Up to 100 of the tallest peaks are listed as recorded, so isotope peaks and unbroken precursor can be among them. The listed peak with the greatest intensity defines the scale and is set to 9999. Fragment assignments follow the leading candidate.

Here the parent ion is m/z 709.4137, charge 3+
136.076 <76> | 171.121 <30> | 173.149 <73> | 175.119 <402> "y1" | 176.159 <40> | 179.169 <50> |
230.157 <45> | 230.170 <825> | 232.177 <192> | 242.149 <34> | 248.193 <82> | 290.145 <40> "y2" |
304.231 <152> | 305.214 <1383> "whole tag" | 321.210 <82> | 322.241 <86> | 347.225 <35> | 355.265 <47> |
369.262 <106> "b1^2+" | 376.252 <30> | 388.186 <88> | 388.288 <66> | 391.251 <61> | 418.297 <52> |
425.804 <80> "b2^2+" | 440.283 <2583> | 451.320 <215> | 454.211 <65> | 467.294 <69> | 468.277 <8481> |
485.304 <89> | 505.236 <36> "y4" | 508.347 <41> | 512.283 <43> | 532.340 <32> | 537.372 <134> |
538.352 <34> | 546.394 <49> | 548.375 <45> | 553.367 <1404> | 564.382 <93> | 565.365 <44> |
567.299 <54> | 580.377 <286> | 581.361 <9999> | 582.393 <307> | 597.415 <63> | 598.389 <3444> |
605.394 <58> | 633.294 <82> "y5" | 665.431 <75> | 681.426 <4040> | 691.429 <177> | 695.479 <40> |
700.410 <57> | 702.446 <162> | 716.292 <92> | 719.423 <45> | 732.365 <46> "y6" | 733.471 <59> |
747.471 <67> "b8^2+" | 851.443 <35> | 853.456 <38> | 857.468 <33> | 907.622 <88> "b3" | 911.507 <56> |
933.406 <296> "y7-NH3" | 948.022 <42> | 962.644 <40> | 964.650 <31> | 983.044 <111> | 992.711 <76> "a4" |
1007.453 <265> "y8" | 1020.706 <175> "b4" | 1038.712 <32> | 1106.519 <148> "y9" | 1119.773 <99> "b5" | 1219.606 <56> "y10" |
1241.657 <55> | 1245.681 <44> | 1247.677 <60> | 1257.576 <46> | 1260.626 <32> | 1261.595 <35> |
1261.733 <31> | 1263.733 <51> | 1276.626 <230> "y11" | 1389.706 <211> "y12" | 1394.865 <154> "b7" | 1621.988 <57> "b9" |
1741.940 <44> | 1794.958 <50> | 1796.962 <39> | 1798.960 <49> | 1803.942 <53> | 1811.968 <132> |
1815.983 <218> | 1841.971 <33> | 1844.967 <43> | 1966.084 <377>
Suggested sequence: (tmtpro)-K(tmtpro)LGLVGW(diox)VQNTDR [40%]
Neutral mass: 2125.219 Da

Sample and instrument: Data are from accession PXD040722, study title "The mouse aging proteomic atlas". Sample species: Mus musculus. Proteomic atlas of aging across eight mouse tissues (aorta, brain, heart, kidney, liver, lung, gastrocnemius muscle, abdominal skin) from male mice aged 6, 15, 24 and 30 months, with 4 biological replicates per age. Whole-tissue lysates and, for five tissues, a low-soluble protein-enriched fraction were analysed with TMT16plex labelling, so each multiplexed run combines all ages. The peptides result from digestion with trypsin. MS used: Orbitrap Fusion Lumos.